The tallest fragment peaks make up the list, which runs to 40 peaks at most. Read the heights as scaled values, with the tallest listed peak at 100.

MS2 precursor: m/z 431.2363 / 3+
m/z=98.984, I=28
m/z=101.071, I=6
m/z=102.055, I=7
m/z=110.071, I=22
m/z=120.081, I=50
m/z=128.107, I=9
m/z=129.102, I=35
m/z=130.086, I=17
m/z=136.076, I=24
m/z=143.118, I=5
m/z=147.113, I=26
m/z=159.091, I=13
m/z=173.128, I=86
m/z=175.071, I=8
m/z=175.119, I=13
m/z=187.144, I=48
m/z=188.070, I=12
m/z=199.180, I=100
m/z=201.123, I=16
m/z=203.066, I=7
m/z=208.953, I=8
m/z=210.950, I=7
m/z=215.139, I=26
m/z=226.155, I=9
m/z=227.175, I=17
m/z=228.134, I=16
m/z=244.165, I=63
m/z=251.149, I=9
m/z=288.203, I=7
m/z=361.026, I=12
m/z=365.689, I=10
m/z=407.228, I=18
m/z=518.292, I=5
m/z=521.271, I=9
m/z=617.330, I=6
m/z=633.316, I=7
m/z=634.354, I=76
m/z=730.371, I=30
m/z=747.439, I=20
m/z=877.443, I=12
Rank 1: SITLFPDENKK 0.99
PTMs: none
Monoisotopic mass: 1290.6820 Da
Explained intensity: 33%
Backbone bonds with an ion: 6 of 10
From protein: Ryanodine receptor 2 (Ryr2, E9Q401)
Measured neutral mass: 1290.687 Da
Marked peaks: 147.113 is y1, 518.292 is y4, 633.316 is y5, 730.371 is y6, 365.689 is y6^2, 877.443 is y7, 201.123 is b2, 129.102 is y1-H2O, 130.086 is y1-NH3, 173.128 is a2, 102.055 is E immonium, 120.081 is F immonium
Looks chimeric with: LILNYPK [z=2] - 227.175 is b2, 244.165 is y2, 407.228 is y3, 521.271 is y4, 634.354 is y5, 747.439 is y6

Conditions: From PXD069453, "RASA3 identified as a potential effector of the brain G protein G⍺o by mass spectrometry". Sample organism: Mus musculus. Sample details: material: whole brain lysate immunoprecipitate; treatment: anti-Gαo IP, GTPγS; dose: 100 µM nucleotide; extract: gel plug in-gel tryptic digest. The protease here was trypsin. The mass spectrometer was Q Exactive Plus.